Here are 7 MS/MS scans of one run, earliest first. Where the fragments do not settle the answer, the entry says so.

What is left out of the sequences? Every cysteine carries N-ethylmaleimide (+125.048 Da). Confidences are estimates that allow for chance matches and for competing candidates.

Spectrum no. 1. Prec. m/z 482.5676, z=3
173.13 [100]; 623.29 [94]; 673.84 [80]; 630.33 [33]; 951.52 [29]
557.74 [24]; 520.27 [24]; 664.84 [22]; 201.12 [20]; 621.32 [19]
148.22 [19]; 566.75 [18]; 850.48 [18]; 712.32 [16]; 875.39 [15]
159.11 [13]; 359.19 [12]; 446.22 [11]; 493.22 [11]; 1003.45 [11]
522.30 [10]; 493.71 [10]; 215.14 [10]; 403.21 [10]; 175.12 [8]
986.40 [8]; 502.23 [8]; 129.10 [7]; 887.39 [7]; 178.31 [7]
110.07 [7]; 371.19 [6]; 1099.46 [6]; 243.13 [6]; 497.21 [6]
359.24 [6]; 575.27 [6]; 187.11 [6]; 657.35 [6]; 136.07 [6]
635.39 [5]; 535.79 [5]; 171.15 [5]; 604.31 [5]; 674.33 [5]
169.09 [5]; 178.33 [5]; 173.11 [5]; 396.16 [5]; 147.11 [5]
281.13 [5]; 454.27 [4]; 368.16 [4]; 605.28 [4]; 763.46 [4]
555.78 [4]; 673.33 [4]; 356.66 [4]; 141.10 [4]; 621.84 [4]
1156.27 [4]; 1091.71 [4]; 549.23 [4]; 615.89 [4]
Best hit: SLLEQYHESPDK (confidence 99%)
Assignments: Imm-H = 110.07, y(1)-H2O+ = 129.10, Imm-Y = 136.07, y(1)+ = 147.11, a(2)+ = 173.13, b(2)+ = 201.12, internal LE-CO = 215.14, internal LE = 243.13, y(6)++ = 356.66, y(3)+ = 359.19, internal LEQ = 371.19, y(4)+ = 446.22, y(8)-H2O++ = 493.22, y(8)-NH3++ = 493.71, y(8)++ = 502.23, y(9)-H2O++ = 557.74, y(9)++ = 566.75, y(5)+ = 575.27, y(10)++ = 623.29, y(6)+ = 712.32, y(7)+ = 875.39, y(8)+ = 1003.45

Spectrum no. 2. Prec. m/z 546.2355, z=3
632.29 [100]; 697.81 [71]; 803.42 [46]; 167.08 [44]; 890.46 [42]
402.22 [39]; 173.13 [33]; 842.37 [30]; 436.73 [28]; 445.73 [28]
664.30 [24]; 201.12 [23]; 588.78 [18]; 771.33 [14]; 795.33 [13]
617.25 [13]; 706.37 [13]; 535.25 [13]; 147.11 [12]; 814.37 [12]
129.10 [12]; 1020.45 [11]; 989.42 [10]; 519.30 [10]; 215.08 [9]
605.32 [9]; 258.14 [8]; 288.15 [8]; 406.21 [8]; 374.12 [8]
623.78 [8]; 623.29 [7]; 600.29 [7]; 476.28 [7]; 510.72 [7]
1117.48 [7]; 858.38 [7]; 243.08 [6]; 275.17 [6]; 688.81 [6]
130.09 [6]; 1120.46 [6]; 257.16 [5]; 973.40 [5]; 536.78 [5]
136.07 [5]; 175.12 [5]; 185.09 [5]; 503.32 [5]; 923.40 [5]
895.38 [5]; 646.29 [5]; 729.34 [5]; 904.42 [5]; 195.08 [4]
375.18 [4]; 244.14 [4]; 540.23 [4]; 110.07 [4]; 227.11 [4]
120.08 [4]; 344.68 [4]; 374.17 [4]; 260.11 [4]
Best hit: [Glu->pyro-Glu]-EMMSRPGAMEEMQK (confidence 75%)
Assignments: y(1)-H2O+ = 129.10, y(1)-NH3+ = 130.09, y(1)+ = 147.11, a(2)+ = 215.08, b(2)+ = 243.08, internal SR = 244.14, y(2)-H2O+ = 257.16, y(2)-NH3+ = 258.14, internal MQ = 260.11, y(2)+ = 275.17, b(3)+ = 374.12, internal MSR = 375.18, y(3)+ = 406.21, y(9)++ = 510.72, y(4)+ = 535.25, precursor-H2O+++ = 540.23, y(10)++ = 588.78, b(5)+ = 617.25, y(11)-H2O++ = 623.29, y(11)-NH3++ = 623.78, y(11)++ = 632.29, y(5)-H2O+ = 646.29, y(5)+ = 664.30, y(12)-H2O++ = 688.81, y(12)++ = 697.81, b(7)+ = 771.33, y(6)+ = 795.33, a(8)+ = 814.37, b(8)+ = 842.37, y(8)+ = 923.40, b(9)+ = 973.40, y(9)+ = 1020.45

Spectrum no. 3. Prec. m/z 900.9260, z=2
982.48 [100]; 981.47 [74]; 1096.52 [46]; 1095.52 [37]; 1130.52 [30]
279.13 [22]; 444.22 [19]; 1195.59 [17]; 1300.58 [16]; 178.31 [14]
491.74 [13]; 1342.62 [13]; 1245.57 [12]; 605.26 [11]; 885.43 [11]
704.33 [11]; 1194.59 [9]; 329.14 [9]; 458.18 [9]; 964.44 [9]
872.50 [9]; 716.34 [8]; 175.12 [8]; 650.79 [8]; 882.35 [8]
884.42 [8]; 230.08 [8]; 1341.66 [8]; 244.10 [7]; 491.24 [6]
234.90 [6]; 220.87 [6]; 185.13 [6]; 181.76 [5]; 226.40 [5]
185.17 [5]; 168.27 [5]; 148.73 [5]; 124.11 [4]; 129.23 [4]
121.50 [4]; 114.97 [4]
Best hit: DGGVEFVNPPAGSQPGDR via the M+2 peak (confidence 99%)
Assignments: y(1)+ = 175.12, b(3)+ = 230.08, b(4)+ = 329.14, y(4)+ = 444.22, b(5)+ = 458.18, y(10)++ = 491.24, y(10)++ 13C = 491.74, b(6)+ = 605.26, b(7)+ = 704.33, y(7)+ = 716.34, y(9)+ = 884.42, y(9)+ 13C = 885.43, y(10)-NH3+ = 964.44, y(10)+ = 981.47, y(10)+ 13C = 982.48, y(11)+ = 1095.52, y(11)+ 13C = 1096.52, y(12)+ = 1194.59, y(12)+ 13C = 1195.59, y(13)+ = 1341.66

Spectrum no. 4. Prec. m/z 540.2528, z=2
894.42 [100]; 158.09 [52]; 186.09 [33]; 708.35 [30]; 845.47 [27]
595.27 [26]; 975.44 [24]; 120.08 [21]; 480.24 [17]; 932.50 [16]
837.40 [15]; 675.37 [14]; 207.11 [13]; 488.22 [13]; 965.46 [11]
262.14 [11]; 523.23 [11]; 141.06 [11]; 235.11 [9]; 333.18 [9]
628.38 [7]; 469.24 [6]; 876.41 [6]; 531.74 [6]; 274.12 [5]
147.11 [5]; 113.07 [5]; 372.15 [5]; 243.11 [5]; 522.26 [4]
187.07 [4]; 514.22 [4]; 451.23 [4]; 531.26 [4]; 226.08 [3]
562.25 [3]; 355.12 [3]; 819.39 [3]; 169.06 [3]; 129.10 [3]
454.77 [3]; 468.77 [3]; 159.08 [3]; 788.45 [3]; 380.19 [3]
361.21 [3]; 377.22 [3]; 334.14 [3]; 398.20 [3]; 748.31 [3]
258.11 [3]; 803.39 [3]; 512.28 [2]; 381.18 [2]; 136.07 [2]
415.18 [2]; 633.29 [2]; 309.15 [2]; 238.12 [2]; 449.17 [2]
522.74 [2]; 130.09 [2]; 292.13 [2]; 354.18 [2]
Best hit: NAGEIDFADK (confidence 99%)
Assignments: Imm-F = 120.08, y(1)-H2O+ = 129.10, y(1)-NH3+ = 130.09, y(1)+ = 147.11, a(2)+ = 158.09, internal GE-CO = 159.08, b(2)-NH3+ = 169.06, b(2)+ = 186.09, internal GE = 187.07, b(3)-NH3+ = 226.08, b(3)+ = 243.11, internal AGE = 258.11, y(2)+ = 262.14, y(3)+ = 333.18, internal DFA = 334.14, b(4)-NH3+ = 355.12, b(4)+ = 372.15, internal GEID = 415.18, internal DFAD = 449.17, y(4)+ = 480.24, precursor-NH3++ = 531.74, y(5)+ = 595.27, y(6)+ = 708.35, y(7)-H2O+ = 819.39, y(7)+ = 837.40, y(8)-H2O+ = 876.41, y(8)+ = 894.42, y(9)+ = 965.46

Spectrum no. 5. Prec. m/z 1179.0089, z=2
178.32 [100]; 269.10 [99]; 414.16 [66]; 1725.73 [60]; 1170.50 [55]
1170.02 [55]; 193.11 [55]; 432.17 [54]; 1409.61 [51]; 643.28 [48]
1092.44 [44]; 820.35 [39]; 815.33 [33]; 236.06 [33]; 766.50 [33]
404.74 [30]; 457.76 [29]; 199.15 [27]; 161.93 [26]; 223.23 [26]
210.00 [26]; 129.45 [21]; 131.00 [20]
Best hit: HMYVTGMQGLFNYGDCGPNK (confidence 90%)
Assignments: b(2)+ = 269.10, b(3)-H2O+ = 414.16, b(3)+ = 432.17, y(5)+ = 643.28, y(7)+ = 815.33, b(7)+ = 820.35, y(9)+ = 1092.44, y(12)+ = 1409.61, y(15)+ = 1725.73

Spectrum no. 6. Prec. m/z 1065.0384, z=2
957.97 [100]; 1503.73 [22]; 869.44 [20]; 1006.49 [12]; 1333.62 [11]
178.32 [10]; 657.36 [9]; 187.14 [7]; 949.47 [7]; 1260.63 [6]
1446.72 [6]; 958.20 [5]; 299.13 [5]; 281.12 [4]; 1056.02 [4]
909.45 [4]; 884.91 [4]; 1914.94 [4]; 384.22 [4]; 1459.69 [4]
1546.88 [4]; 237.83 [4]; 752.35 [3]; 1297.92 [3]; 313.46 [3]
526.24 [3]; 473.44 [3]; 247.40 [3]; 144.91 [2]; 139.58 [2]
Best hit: TLPSNLGLCVHPDFTYVK (confidence 90%)
Assignments: a(2)+ = 187.14, internal PSN-H2O = 281.12, internal PSN = 299.13, y(5)+ = 657.36, y(7)+ = 869.44, y(15)++ = 909.45, y(16)++ = 957.97, y(8)+ = 1006.49, b(11)+ = 1260.63, y(10)+ = 1333.62, y(12)+ = 1503.73, y(16)+ = 1914.94

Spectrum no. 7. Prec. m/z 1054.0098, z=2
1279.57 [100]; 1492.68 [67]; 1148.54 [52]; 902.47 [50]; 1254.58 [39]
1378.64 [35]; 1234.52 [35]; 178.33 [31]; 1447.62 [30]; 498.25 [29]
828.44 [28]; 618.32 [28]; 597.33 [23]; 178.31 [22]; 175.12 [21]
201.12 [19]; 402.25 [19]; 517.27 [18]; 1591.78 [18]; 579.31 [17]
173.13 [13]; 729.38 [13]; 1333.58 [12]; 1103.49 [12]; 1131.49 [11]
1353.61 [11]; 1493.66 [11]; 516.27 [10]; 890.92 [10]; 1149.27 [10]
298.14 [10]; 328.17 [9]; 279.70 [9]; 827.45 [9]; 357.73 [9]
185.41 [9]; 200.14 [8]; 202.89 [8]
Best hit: SLVDTVNVM[Oxidation]CGNLTDQVR via the M+2 peak (confidence 99%)
Assignments: a(2)+ = 173.13, y(1)+ = 175.12, b(2)+ = 201.12, y(3)+ = 402.25, b(5)-H2O+ = 498.25, b(5)+ = 516.27, y(4)+ = 517.27, b(6)-H2O+ = 597.33, y(5)+ = 618.32, b(7)+ = 729.38, y(7)-H2O+ = 827.45, b(8)+ = 828.44, y(8)+ = 902.47

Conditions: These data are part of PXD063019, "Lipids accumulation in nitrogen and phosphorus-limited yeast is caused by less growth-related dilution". Organisms in this study: Yarrowia lipolytica and Rhodotorula toruloides. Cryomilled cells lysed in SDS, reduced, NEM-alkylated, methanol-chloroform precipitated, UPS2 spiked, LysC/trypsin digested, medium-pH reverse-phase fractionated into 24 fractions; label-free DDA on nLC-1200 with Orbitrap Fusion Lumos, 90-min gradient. Recorded for this sample: strain: IFO0880; material: cells; method: label-free data-dependent acquisition, Orbitrap Fusion Lumos. The proteins had been digested by trypsin. Fragmentation method: HCD.